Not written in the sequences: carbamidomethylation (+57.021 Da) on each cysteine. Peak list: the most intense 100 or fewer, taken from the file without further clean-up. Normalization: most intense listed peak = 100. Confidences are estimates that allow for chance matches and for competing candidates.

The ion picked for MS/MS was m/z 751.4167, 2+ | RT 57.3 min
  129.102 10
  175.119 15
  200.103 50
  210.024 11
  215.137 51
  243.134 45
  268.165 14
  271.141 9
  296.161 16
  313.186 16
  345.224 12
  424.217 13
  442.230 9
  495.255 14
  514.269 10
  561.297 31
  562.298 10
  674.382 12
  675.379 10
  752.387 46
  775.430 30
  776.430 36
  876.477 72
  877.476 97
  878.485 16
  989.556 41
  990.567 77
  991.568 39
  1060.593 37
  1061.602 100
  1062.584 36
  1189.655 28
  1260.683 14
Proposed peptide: ELAQALTTLTDVAR [99%]
Formula: C64H112N18O23
Backbone bonds with an ion: 9 of 13
From protein: Dihydrolipoamide acetyltransferase component of pyruvate dehydrogenase complex (RAM_47275, A0A9R0PAP7)
Protein positions: 311-324
Precursor neutral mass: 1500.819 Da
Marked peaks:
| m/z | ion |
|---|---|
| 175.119 | y1 |
| 200.103 | internal-AQ |
| 215.137 | a2 |
| 243.134 | b2 |
| 271.141 | internal-AQA |
| 296.161 | b3-18 |
| 313.186 | internal-LAQ |
| 345.224 | y3 |
| 424.217 | b4-18 |
| 442.230 | b4 |
| 495.255 | b5-18 |
| 561.297 | y5 |
| 562.298 | y5 iso1 |
| 674.382 | y6 |
| 675.379 | y6 iso1 |
| 775.430 | y7 |
| 876.477 | y8 |
| 989.556 | y9 |
| 1060.593 | y10 |

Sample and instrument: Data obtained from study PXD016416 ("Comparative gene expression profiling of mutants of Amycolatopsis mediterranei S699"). The sample is from Amycolatopsis mediterranei S699. Recorded for this sample: material: cells. Enzymatic digestion was performed using trypsin. The peptides were measured on Q Exactive.